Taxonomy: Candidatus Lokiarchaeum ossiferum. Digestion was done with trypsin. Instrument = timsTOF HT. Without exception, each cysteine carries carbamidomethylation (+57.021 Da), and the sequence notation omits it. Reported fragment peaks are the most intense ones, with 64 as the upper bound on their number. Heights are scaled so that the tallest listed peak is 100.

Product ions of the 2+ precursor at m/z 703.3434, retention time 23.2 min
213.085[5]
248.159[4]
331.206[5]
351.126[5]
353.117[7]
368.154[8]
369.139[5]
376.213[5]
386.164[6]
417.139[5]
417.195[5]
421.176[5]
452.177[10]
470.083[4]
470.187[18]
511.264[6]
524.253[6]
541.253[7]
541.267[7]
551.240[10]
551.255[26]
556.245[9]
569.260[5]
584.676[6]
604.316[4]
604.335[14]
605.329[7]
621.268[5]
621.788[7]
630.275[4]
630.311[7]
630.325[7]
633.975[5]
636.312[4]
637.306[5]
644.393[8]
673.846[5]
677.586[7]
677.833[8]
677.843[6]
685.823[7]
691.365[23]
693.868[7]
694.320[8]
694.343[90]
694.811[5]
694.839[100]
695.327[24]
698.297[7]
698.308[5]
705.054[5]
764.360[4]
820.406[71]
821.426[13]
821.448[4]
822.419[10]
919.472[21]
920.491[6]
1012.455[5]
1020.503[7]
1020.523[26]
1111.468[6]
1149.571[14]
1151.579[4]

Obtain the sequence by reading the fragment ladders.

Given a precursor m/z of 703.3434 and a charge of 2+, the neutral mass equals 1404.672 Da.

In the y series, reading runs from the C-terminus and begins at water plus a proton (19.018):
y2 248.159: +229.141 = a gap that fits K + T (order open)
y3 376.213: +128.054 = Q
y5 604.335: +228.122 = a gap that fits D + L/I, or E + V (order open)
y6 691.365: +87.030 = S
y7 820.406: +129.041 = E
y8 919.472: +99.066 = V
y9 1020.523: +101.051 = T
y10 1149.571: +129.048 = E
MH+ minus the last y ion: 256.11 = maybe Q + Q

Sequence with mass gaps: (256.11 Da)ETVES(228.122 Da)Q(229.141 Da).

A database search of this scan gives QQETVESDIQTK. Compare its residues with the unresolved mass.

QQ weighs 256.117, for the gap of 256.11.
DI weighs 228.111, for the gap of 228.122.
TK weighs 229.143, for the gap of 229.141.
Peptide mass: 1404.673 Da (calculated).

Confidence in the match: near certain
Assigned peaks: 248.159 is y2, 368.154 is b3-H2O, 369.139 is b3-NH3, 376.213 is y3, 386.164 is b3, 470.187 is b4-NH3, 569.260 is b5-NH3, 604.335 is y5, 630.311 is y11-H2O++, 691.365 is y6, 694.343 is precursor-H2O++, 694.839 is precursor-NH3++, 698.297 is b6-NH3, 820.406 is y7, 919.472 is y8, 1012.455 is b9-H2O, 1020.523 is y9, 1149.571 is y10